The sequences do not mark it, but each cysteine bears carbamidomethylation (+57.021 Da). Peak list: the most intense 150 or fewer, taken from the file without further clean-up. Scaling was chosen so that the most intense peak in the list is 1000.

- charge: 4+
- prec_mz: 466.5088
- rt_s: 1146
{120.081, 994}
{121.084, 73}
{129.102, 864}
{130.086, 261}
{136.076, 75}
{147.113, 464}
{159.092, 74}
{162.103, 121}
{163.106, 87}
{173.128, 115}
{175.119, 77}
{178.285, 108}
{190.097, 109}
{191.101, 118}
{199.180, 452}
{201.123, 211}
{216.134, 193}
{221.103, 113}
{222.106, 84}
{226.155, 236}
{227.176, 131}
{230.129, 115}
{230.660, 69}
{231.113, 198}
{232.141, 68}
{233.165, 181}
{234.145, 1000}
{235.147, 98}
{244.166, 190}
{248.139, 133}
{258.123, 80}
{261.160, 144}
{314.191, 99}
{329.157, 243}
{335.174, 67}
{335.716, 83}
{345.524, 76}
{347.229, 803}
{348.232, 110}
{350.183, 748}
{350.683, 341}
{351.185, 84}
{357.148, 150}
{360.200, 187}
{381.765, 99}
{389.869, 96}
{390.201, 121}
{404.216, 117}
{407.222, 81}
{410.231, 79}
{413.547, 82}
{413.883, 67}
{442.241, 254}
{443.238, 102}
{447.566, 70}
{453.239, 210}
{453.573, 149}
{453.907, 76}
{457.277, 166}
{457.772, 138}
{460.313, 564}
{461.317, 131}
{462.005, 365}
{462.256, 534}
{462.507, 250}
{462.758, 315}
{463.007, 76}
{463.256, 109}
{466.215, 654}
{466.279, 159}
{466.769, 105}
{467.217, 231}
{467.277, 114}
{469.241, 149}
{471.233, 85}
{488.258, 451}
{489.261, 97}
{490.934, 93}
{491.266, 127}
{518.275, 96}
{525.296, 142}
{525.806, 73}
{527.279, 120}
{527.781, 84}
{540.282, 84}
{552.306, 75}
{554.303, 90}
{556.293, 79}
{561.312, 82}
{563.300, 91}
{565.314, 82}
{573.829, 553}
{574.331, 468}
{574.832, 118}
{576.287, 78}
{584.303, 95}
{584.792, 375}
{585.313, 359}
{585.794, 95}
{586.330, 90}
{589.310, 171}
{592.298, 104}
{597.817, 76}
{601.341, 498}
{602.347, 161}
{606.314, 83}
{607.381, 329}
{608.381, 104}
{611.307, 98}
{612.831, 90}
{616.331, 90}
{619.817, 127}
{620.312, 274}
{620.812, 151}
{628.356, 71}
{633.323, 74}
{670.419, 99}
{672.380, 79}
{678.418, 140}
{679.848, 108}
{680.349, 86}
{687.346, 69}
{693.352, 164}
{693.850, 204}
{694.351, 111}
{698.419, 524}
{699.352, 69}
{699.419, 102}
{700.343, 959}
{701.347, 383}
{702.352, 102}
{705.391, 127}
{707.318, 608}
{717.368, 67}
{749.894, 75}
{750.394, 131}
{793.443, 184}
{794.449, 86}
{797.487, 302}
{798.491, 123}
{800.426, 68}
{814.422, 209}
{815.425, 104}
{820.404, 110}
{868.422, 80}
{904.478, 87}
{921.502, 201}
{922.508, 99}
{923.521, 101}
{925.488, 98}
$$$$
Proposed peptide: QFLGRDPKQDAFLLSK
Confidence: very strong
Alternatives: none found
Modifications: none
Molecular formula: C85H135N23O24
Precursor mass error: +0.6 ppm
Bond coverage: 10 of 15
Taxon: Mus musculus
Order not shown by the fragments: Q1-D6
Fragment ions:
120.081 imm. F
121.084 imm. F+i
129.102 y1-H2O
130.086 y1-NH3
147.113 y1
173.128 int. LS-CO
199.180 int. LL-CO
201.123 int. LS
216.134 y2-H2O
226.155 int. PK
227.176 int. LL
230.660 y4(2+)
233.165 int. FL-CO
234.145 y2
235.147 y2+i
248.139 a2
258.123 b2-H2O
261.160 int. FL
329.157 int. GRD
347.229 y3
348.232 y3+i
350.183 b6-H2O(2+)
350.683 b6-H2O(2+)+i
351.185 b6-H2O(2+)+2i
442.241 int. LGRD
460.313 y4
461.317 y4+i
462.005 precursor-H2O(4+)
462.256 precursor-NH3(4+)
462.507 precursor-NH3(4+)+i
462.758 precursor-NH3(4+)+2i
463.007 precursor-NH3(4+)+3i
469.241 int. DPKQ
527.279 b9-NH3(2+)
527.781 b9-NH3(2+)+i
565.314 y10-NH3(2+)
573.829 y10(2+)
574.331 y10(2+)+i
574.832 y10(2+)+2i
584.303 b10-H2O(2+)
584.792 b10-NH3(2+)
585.313 b5-NH3
607.381 y5
608.381 y5+i
619.817 b11-H2O(2+)
620.312 b11-NH3(2+)
620.812 b11-NH3(2+)+i
678.418 y6
687.346 int. PKQDAF
693.352 b12-H2O(2+)
693.850 b12-NH3(2+)
694.351 b12-NH3(2+)+i
699.352 b6-H2O
700.343 b6-NH3
701.347 b6-NH3+i
702.352 b6-NH3+2i
717.368 b6
749.894 b13-H2O(2+)
750.394 b13-H2O(2+)+i
793.443 y7
794.449 y7+i
814.422 b7
815.425 b7+i
904.478 y8-NH3
921.502 y8
922.508 y8+i
925.488 b8-NH3
Likely co-fragmented peptide: LRLDSIVIQQGR, 3+, precursor 466.61. Ions: y1 175.119, y2 232.141, y3 360.200, y4 488.258, y5 601.341, b6 698.419, b7 797.487

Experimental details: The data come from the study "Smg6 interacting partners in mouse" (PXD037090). Source organism: Mus musculus. Conditions of this sample: material: chromatoid body from testis; genotype: control (Smg6 floxed, Ngn3-Cre negative); extract: DDX4 immunoprecipitation (chromatoid body isolation). Protein cleavage by trypsin. Instrument = LTQ Orbitrap Elite; fragmentation = HCD.